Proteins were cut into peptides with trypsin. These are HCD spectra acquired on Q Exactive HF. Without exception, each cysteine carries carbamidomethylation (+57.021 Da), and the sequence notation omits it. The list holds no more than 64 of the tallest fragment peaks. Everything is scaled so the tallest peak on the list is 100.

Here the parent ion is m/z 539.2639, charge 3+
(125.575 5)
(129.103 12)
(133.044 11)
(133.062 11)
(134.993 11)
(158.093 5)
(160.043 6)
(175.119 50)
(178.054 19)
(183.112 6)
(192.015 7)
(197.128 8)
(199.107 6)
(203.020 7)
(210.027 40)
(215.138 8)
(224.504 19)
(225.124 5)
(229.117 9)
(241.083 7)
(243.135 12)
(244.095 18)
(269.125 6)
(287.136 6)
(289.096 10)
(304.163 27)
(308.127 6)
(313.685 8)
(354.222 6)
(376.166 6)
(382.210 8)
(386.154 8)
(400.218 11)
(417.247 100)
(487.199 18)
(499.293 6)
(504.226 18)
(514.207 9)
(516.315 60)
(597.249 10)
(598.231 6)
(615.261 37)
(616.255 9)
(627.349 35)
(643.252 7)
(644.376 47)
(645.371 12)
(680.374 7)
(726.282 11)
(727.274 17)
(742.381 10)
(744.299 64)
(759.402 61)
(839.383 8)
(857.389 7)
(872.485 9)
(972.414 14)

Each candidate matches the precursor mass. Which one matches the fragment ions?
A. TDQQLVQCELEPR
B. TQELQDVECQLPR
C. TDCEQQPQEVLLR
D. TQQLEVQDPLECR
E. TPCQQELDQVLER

The peptide is TPCQQELDQVLER (E). Per candidate, the matched b and y ions number 1 for A, 1 for B, 1 for C, 1 for D and 13 for E.

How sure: very high
Fragment assignments:
* 175.119 = y1
* 304.163 = y2
* 417.247 = y3
* 516.315 = y4
* 644.376 = y5
* 759.402 = y6
* 872.485 = y7
* 199.107 = b2
* 487.199 = b4
* 615.261 = b5
* 744.299 = b6
* 857.389 = b7
* 972.414 = b8
* 158.093 = y1-NH3
* 287.136 = y2-NH3
* 400.218 = y3-NH3
* 499.293 = y4-NH3
* 627.349 = y5-NH3
* 313.685 = y5-H2O++
* 742.381 = y6-NH3
* 597.249 = b5-H2O
* 598.231 = b5-NH3
* 726.282 = b6-H2O
* 727.274 = b6-NH3
* 839.383 = b7-H2O
* 215.138 = internal EL-CO
* 225.124 = internal EL-H2O
* 229.117 = internal LD
* 243.135 = internal EL
* 244.095 = internal DQ
* 289.096 = internal CQ
* 514.207 = internal PCQQ
* 643.252 = internal PCQQE
* 133.044 = C(cam) immonium